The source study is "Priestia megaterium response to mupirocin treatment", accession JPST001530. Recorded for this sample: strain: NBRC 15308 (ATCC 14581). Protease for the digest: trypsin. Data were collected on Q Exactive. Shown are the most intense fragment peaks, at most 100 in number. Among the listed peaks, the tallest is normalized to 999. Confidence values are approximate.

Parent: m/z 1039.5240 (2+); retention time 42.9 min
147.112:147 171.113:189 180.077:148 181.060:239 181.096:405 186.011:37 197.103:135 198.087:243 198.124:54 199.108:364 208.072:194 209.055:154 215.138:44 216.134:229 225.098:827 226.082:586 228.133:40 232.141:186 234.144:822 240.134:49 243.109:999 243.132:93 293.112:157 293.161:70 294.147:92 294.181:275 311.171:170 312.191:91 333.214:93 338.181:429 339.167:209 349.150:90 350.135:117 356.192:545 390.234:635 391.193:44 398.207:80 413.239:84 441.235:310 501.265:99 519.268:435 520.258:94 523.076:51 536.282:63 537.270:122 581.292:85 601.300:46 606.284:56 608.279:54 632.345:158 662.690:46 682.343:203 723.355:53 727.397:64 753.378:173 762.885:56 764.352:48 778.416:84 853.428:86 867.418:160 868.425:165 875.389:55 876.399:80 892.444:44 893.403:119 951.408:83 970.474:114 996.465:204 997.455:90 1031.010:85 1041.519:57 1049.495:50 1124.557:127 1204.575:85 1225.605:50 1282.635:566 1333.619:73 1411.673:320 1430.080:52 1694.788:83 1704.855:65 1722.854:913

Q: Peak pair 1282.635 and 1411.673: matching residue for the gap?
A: Between the peaks lies a gap of 129.038, matching glutamate (E), for which the residue mass is 129.043.

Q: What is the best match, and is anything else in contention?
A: QNLPTLEGTKENAYEGVSK
Probability correct: 0.99

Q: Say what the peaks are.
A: {"y1": 147.112, "y2": 234.144, "y3": 333.214, "y4": 390.234, "y6": 682.343, "y7": 753.378, "y8": 867.418, "y9": 996.465, "y10": 1124.557, "y11": 1225.605, "y12": 1282.635, "y13": 1411.673, "y14^2": 762.885, "y16": 1722.854, "b2": 243.109, "b3": 356.192, "y2-H2O": 216.134, "y5-H2O": 501.265, "y16-H2O": 1704.855, "b2-H2O": 225.098, "b2-NH3": 226.082, "b3-H2O": 338.181, "b3-NH3": 339.167, "b5-H2O": 536.282, "b5-NH3": 537.270, "b7-H2O": 778.416, "precursor-NH3^2": 1031.010, "PT-CO internal": 171.113, "PT-H2O internal": 181.096, "PT internal": 199.108, "TL internal": 215.138, "NL internal": 228.133, "LE internal": 243.132, "YE internal": 293.112, "LPT-H2O internal": 294.181, "LPT internal": 312.191, "NAY internal": 349.150, "YEG internal": 350.135, "PTLE internal": 441.235, "y8+i": 868.425}